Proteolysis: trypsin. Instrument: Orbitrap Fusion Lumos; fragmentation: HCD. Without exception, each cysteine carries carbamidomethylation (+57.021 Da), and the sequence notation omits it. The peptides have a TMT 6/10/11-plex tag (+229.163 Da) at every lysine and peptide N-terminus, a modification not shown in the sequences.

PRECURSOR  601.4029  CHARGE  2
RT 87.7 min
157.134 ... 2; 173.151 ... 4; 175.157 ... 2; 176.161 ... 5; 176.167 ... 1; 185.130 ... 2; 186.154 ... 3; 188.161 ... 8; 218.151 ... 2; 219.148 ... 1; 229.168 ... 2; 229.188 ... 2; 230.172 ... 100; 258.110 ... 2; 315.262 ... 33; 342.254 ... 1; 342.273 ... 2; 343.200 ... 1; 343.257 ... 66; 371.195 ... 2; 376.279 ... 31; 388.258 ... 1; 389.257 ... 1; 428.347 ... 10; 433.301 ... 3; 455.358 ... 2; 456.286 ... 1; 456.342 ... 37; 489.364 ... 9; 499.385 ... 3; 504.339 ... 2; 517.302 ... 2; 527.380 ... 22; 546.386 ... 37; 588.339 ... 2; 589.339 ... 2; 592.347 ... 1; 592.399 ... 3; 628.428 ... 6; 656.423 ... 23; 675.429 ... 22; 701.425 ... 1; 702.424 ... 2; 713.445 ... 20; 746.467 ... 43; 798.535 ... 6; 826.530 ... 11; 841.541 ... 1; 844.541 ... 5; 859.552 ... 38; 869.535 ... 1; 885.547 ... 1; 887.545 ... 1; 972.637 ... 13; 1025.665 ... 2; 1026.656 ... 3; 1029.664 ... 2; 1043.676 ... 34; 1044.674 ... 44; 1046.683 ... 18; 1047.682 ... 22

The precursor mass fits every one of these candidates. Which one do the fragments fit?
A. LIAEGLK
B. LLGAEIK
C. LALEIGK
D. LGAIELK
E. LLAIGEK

A: LIAEGLK. Per candidate, the matched b and y ions number 12 for A, 8 for B, 9 for C, 6 for D and 8 for E.

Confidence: 0.99
Labelled peaks: 376.279 = y1; 489.364 = y2; 546.386 = y3; 675.429 = y4; 746.467 = y5; 859.552 = y6; 343.257 = b1; 456.342 = b2; 527.380 = b3; 656.423 = b4; 713.445 = b5; 826.530 = b6; 841.541 = y6-H2O; 315.262 = a1; 428.347 = a2; 499.385 = a3; 628.428 = a4; 798.535 = a6; 592.399 = precursor-H2O++; 157.134 = internal-IA-CO; 185.130 = internal-IA; 258.110 = internal-AEG; 371.195 = internal-IAEG; 230.172 = whole tag